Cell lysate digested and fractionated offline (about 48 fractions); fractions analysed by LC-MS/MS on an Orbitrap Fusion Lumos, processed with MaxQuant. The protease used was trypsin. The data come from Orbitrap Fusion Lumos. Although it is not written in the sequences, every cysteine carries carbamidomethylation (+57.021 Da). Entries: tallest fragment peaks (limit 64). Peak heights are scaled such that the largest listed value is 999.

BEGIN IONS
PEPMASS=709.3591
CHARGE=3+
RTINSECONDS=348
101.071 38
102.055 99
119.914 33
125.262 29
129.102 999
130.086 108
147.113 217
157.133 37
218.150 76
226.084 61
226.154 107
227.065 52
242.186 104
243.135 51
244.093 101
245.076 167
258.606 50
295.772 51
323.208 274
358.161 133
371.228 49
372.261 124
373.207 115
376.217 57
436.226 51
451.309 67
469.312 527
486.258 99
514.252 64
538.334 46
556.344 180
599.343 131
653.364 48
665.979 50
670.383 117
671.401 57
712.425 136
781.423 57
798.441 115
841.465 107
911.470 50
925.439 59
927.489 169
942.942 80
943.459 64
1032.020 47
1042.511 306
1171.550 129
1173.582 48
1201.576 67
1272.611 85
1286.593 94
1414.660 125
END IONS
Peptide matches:
- LKEDILENEDEQNSPPKK, probability 99%
Modified residues: none; Explained intensity: 80%; Backbone bonds with an ion: 15 of 17; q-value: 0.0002
Ions assigned: 129.10 = y1-H2O, 469.31 = y4, 1042.51 = y9, 323.21 = int PPK, 147.11 = y1, 556.34 = y5, 927.49 = y8, 245.08 = int ED, 712.43 = b6, 358.16 = int EDI, 599.34 = b5, 1171.55 = y10, 1414.66 = y12, 372.26 = y3, 670.38 = y6, 798.44 = y7, 130.09 = y1-NH3, 226.15 = int PK, 841.47 = b7, 242.19 = b2, 244.09 = int EN, 102.06 = imm. E, 486.26 = b4, 942.94 = y16++, 226.08 = int EN-H2O, 781.42 = y7-NH3, 227.07 = int ED-H2O, 243.14 = int LE, 371.23 = b3, 653.36 = y6-NH3, 538.33 = y5-H2O, 101.07 = imm. Q